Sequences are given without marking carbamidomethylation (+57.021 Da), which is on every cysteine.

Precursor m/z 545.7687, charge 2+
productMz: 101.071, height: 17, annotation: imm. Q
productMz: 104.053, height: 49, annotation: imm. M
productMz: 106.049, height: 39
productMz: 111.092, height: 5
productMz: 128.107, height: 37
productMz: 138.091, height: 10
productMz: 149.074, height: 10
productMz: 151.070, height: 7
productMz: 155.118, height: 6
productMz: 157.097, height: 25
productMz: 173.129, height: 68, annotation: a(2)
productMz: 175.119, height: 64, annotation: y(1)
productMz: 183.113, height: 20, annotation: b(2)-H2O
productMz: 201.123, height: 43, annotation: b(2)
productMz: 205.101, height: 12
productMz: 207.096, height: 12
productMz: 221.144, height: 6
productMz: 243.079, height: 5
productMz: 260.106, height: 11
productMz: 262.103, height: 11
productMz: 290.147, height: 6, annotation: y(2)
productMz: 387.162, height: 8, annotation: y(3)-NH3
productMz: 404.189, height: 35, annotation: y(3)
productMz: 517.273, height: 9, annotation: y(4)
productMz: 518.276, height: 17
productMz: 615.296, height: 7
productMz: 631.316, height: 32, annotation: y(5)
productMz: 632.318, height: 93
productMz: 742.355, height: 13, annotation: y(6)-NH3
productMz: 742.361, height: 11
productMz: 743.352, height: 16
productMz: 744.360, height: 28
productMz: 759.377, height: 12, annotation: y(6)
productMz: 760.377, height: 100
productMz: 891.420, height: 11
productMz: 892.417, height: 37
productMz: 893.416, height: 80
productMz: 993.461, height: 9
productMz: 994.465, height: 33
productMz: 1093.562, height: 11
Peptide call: VTMQNLNDR
Conf.: 0.99
Competing matches: none found
Elemental formula: C43H75N15O16S | Calculated monoisotopic mass: 1089.5237 Da | Mass error: -0.8 ppm | Neutral mass: 1089.523 Da

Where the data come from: Enzymatic digestion was performed using trypsin. What were the spectra measured on? Orbitrap Fusion. The peak lists were processed by MaxQuant, which moves fragments of known charge to their 1+ m/z.